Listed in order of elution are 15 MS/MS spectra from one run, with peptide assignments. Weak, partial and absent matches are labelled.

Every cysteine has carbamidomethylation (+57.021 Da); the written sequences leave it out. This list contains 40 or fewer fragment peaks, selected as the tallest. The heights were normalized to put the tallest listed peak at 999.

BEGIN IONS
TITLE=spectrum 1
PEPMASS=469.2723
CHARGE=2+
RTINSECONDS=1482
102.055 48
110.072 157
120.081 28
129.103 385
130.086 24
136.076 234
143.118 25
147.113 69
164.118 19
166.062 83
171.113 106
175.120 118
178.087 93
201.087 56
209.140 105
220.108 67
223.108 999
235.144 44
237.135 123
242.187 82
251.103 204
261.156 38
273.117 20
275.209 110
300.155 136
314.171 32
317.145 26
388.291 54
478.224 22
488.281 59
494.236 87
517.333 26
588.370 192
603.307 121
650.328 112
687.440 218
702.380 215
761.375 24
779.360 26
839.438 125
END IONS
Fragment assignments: 102.06 imm E, 129.10 y1-18, 130.09 y1-17, 136.08 imm Y, 143.12 internal VA-28, 147.11 y1, 171.11 internal VA, 201.09 internal AE, 223.11 a2, 242.19 internal LK, 251.10 b2, 275.21 y2, 300.16 internal VAE, 314.17 internal AEL, 388.29 y3, 517.33 y4, 588.37 y5, 687.44 y6
Proposed peptides:
1. SYVAELKK (99%)
Mass error: +2.1 ppm | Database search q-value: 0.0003
Likely also present: VHVDEALR [z=2] - 175.12 y1, 237.14 b2, 488.28 y4, 603.31 y5, 702.38 y6, 839.44 y7

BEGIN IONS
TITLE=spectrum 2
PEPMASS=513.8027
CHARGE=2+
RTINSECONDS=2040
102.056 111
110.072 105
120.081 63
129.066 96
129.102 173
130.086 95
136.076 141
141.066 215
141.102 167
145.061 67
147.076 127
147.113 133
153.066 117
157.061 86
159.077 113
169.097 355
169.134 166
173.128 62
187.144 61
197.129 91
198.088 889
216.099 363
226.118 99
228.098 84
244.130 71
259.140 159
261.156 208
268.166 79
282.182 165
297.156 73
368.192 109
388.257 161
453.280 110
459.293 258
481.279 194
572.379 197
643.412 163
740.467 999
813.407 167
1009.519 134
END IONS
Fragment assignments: 129.07 internal GA, 129.10 y1-18, 130.09 y1-17, 141.07 b2-18, 141.10 internal AP-28, 145.06 internal SG, 147.11 y1, 159.08 b2, 169.10 internal AP, 198.09 b3-18, 216.10 b3, 226.12 internal GAP, 282.18 internal PAI, 297.16 internal GAPA, 388.26 y4, 459.29 y5, 481.28 internal PAIAGA, 572.38 y6, 643.41 y7, 740.47 y8
Proposed peptides:
1. ASGAPAIAGALK (99%)
Mass error: +3.8 ppm | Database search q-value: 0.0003

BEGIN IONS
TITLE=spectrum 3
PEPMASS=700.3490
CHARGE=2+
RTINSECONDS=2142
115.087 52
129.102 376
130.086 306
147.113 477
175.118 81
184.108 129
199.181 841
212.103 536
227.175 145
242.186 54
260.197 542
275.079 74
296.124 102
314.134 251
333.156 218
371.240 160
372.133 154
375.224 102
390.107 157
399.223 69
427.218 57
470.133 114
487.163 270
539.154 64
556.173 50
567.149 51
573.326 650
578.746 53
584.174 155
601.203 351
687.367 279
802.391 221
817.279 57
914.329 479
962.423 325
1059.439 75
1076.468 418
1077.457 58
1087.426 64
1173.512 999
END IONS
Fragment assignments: 129.10 y1-18, 130.09 y1-17, 147.11 y1, 184.11 internal PN-28, 199.18 a2, 212.10 internal PN, 227.18 b2, 242.19 y2-18, 260.20 y2, 275.08 internal NC, 296.12 internal PTD-18, 314.13 internal PTD, 372.13 internal PNC, 375.22 y3, 390.11 internal NCD, 427.22 internal PTDI, 487.16 internal PNCD, 573.33 y5, 578.75 y10-17(2+), 601.20 internal PNCDN, 687.37 y6, 802.39 y7, 962.42 y8, 1059.44 y9-17, 1076.47 y9, 1173.51 y10
Proposed peptides:
1. LIPNCDNPTDIK (99%)
Mass error: +1.5 ppm | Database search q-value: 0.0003

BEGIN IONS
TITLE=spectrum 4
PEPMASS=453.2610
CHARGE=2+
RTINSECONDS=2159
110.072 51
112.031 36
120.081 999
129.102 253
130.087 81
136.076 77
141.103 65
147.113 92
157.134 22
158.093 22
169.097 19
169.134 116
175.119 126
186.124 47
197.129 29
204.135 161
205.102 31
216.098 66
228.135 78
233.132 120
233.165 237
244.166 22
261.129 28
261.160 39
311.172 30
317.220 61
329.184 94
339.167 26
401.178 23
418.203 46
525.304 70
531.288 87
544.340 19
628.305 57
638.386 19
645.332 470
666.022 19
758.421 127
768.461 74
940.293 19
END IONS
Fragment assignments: 129.10 y1-18, 130.09 y1-17, 147.11 y1, 186.12 y2-18, 197.13 b2-64, 204.14 y2, 233.13 a2, 261.13 b2, 317.22 y3, 525.30 b5-64, 544.34 y5, 638.39 b6-64
Proposed peptides:
1. M[+15.9949]LTNLIGK (90%)
Mass error: +2.5 ppm | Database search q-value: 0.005

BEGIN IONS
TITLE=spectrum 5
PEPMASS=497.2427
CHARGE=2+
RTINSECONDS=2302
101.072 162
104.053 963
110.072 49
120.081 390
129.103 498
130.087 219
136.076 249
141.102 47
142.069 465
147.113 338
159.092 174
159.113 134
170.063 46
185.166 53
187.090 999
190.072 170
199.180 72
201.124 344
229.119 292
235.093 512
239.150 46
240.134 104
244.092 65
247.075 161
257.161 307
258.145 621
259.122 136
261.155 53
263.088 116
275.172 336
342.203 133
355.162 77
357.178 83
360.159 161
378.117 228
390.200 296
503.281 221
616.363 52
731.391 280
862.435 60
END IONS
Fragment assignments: 101.07 imm Q, 104.05 imm M, 129.10 y1-18, 130.09 y1-17, 147.11 y1, 201.12 internal DI-28, 229.12 internal DI, 235.09 a2, 244.09 internal DQ, 247.08 internal MD, 257.16 y2-18, 258.15 y2-17, 263.09 b2, 275.17 y2, 342.20 internal DII, 357.18 internal IDQ, 360.16 internal MDI, 378.12 b3, 390.20 y3, 503.28 y4, 616.36 y5, 731.39 y6, 862.44 y7
Proposed peptides:
1. MMDIIDQK (99%)
Mass error: +3.8 ppm | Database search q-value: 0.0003

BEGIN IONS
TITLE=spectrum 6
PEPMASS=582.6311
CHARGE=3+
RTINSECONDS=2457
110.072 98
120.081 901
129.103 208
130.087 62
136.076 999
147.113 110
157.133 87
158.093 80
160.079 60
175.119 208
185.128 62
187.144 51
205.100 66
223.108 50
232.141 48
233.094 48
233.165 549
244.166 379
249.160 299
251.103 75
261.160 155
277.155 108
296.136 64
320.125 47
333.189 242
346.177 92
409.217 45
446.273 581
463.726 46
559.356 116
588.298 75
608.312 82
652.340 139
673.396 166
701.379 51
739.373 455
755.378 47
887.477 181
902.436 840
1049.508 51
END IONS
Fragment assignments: 110.07 imm H, 120.08 imm F, 157.13 a2, 158.09 y1-17, 175.12 y1, 185.13 b2, 232.14 y2, 244.17 a3, 296.14 internal ASH, 333.19 y3, 409.22 b4, 446.27 y4, 463.73 b9(2+), 559.36 y5, 608.31 b6, 673.40 y6, 755.38 b7
Proposed peptides:
1. IASHAQFNGM[+15.9949]NLLTGR (50%)
2. IASHAQFNGM[+15.9949]NILTGR (50%)
Likely also present: LFYSSYVQR [z=2] - 261.16 b2, 652.34 y5, 739.37 y6, 902.44 y7, 1049.51 y8

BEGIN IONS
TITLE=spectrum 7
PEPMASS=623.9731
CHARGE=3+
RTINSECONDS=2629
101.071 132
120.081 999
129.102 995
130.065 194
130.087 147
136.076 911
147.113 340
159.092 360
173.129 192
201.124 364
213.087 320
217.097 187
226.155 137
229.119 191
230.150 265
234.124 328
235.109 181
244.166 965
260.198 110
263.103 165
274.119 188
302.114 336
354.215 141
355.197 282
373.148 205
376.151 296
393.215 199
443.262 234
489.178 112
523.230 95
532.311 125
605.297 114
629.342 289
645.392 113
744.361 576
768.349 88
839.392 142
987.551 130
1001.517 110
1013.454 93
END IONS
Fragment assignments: 101.07 imm Q, 129.10 y1-18, 130.09 y1-17, 136.08 imm Y, 147.11 y1, 159.09 imm W, 173.13 internal SI-28, 201.12 internal SI, 213.09 internal PD, 226.16 y2-18, 229.12 internal ID, 230.15 b2, 244.17 y2, 274.12 internal DW-28, 302.11 internal DW, 354.22 y3-18, 355.20 y3-17, 376.15 internal YPD, 393.22 b3, 443.26 y4, 605.30 b5, 629.34 y5, 744.36 y6, 768.35 b6, 1001.52 y9, 1013.45 b9
Proposed peptides:
1. TKYPDYTGSIDWAQPK (99%)
Mass error: +1.6 ppm | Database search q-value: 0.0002

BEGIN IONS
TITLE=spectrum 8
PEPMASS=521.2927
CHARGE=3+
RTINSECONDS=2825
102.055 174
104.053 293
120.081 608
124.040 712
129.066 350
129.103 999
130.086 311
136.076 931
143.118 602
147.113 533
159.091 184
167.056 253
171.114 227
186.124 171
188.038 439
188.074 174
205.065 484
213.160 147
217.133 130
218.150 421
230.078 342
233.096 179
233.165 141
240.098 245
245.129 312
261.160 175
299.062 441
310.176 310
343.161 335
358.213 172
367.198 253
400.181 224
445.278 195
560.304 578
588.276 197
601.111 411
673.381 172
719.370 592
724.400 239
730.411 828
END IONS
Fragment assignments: 102.06 imm E, 129.10 y1-18, 130.09 y1-17, 136.08 imm Y, 147.11 y1, 218.15 y2, 343.16 internal IDN, 400.18 internal GIDN, 445.28 y4, 560.30 y5, 719.37 b7, 730.41 y7
Proposed peptides:
1. YGKLEGALGIDNIAK (99%)
Mass error: +3.3 ppm | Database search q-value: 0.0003

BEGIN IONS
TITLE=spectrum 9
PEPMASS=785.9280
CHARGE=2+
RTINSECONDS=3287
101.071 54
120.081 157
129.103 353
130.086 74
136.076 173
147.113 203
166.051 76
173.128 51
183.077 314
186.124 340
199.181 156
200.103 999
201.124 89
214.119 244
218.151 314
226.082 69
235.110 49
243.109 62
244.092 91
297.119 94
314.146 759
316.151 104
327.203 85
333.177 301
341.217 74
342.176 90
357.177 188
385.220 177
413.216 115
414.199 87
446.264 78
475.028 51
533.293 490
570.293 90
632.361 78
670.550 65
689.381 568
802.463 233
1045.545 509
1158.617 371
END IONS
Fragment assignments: 101.07 imm Q, 129.10 y1-18, 130.09 y1-17, 147.11 y1, 183.08 b2-17, 186.12 internal NV-28, 200.10 b2, 201.12 y2-17, 214.12 internal NV, 218.15 y2, 226.08 internal NE-18, 243.11 internal QN, 244.09 internal NE, 297.12 b3-17, 314.15 b3, 316.15 y3-17, 327.20 internal NVL, 333.18 y3, 342.18 internal QNV, 357.18 internal LNE, 385.22 a4, 413.22 b4, 414.20 internal NELG, 446.26 y4, 533.29 y5, 632.36 y6, 689.38 y7, 802.46 y8, 1045.55 y10, 1158.62 y11
Proposed peptides:
1. AQNVLNELGVSIDAK (99%)
Mass error: +3.3 ppm | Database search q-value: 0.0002

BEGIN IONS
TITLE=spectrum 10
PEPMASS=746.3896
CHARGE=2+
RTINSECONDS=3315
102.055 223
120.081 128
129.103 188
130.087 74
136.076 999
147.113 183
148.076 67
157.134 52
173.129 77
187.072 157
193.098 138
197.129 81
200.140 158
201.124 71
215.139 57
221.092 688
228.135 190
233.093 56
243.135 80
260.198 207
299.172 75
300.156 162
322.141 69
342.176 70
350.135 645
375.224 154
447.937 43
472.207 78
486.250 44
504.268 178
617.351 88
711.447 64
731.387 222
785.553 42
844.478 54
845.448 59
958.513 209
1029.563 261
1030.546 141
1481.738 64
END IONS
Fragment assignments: 102.06 imm E, 129.10 y1-18, 130.09 y1-17, 136.08 imm Y, 147.11 y1, 187.07 internal GE, 193.10 a2, 200.14 internal NI-28, 215.14 internal EL-28, 221.09 b2, 228.14 internal NI, 243.14 internal EL, 260.20 y2, 299.17 internal LAN, 300.16 internal GEL, 322.14 a3, 342.18 internal NIN, 350.14 b3, 375.22 y3, 472.21 internal NLED, 504.27 y4, 617.35 y5, 731.39 y6, 844.48 y7, 958.51 y8, 1029.56 y9
Proposed peptides:
1. YGELANINLEDLK (99%)
Mass error: +2.0 ppm | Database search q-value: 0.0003

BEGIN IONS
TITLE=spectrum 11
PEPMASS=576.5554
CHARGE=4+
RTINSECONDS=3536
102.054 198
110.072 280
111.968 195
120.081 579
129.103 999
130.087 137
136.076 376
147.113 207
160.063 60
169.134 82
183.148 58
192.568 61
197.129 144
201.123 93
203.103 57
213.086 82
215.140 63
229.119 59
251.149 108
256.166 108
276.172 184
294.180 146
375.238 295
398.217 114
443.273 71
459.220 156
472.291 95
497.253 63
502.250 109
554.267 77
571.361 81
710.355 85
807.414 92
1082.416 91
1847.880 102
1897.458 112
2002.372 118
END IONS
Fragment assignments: 102.05 imm E, 110.07 imm H, 120.08 imm F, 129.10 y1-18, 130.09 y1-17, 147.11 y1, 276.17 b2, 294.18 y2, 375.24 b3, 472.29 b4, 554.27 y4, 571.36 b5, 710.36 y6, 807.41 y7
Proposed peptides:
1. FKVPVITSMHIENPGVEMFK (90%)
Mass error: +3.1 ppm | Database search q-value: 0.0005

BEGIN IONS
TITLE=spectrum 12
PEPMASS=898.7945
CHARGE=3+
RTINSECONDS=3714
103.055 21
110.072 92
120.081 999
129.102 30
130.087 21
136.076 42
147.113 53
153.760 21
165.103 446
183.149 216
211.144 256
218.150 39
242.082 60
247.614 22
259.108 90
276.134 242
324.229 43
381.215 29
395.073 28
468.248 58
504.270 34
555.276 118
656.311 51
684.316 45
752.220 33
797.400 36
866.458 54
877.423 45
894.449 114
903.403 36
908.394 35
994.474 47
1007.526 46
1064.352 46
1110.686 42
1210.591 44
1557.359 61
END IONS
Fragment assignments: 110.07 imm H, 120.08 imm F, 129.10 y1-18, 130.09 y1-17, 136.08 imm Y, 147.11 y1, 183.15 internal PL-28, 211.14 internal PL, 218.15 y2, 259.11 b2-17, 276.13 b2, 324.23 internal PLI, 381.22 y3, 468.25 y4, 555.28 y5
Proposed peptides:
1. FQPLIFNDGHIIQIEGM[+15.9949]GISSYAK (90%)
Mass error: +3.5 ppm | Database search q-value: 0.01

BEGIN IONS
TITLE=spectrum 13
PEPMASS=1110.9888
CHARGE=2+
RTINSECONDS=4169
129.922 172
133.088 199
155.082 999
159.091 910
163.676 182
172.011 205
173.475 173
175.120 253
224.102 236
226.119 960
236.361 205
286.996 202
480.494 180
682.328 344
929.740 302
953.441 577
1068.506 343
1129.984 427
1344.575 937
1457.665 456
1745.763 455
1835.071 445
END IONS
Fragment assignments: 155.08 b2, 159.09 imm W, 175.12 y1, 226.12 b3, 682.33 y6-64, 1457.67 y13-64
Proposed peptides:
1. GPAWSNSLFEDAAEFGYGM[+15.9949]R (60%)

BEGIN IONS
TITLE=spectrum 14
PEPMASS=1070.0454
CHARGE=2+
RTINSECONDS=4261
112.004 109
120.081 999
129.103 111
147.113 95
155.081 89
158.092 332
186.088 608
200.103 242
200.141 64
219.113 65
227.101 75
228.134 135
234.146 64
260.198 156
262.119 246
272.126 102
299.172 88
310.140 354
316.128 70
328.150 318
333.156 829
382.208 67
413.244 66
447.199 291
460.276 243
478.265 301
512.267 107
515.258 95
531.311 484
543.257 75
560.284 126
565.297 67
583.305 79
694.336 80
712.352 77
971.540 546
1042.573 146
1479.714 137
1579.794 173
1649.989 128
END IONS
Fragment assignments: 120.08 imm F, 129.10 y1-18, 147.11 y1, 158.09 a2, 186.09 b2, 200.14 internal NI-28, 219.11 internal AF, 227.10 internal PE, 228.13 internal NI, 260.20 y2, 262.12 internal FN, 272.13 internal AAE, 310.14 internal PET-18, 316.13 b3-17, 328.15 internal PET, 333.16 b3, 447.20 b4, 460.28 y4, 531.31 y5, 543.26 b5-17, 560.28 b5, 583.31 internal PETIAA, 971.54 y9, 1042.57 y10, 1579.79 y15
Proposed peptides:
1. NAFNITAMSFAPETIAAEIK (99%)
Mass error: +2.1 ppm | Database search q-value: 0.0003

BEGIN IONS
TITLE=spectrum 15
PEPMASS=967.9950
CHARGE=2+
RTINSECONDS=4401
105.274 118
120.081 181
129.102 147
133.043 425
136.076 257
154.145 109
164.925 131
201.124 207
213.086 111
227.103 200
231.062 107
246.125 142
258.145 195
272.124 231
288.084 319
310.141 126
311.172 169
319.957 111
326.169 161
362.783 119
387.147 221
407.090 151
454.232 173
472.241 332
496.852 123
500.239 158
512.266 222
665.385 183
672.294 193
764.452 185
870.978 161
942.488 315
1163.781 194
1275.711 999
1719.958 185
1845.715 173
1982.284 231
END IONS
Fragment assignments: 129.10 y1-18, 133.04 imm C(cam), 136.08 imm Y, 201.12 a2, 258.15 y2-18, 272.12 internal DGV, 288.08 internal DDG, 472.24 a5, 500.24 b5, 665.39 y5, 764.45 y6, 1275.71 y11
Proposed peptides:
1. LDDGVCPETLAVYLLEK (90%)
Mass error: +2.5 ppm | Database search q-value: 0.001

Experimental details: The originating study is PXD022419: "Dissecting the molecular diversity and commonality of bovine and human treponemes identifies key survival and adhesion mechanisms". The sample: organism: Treponema pedis; material: cell pellet. Digestion was done with trypsin. The instrument used was Q Exactive.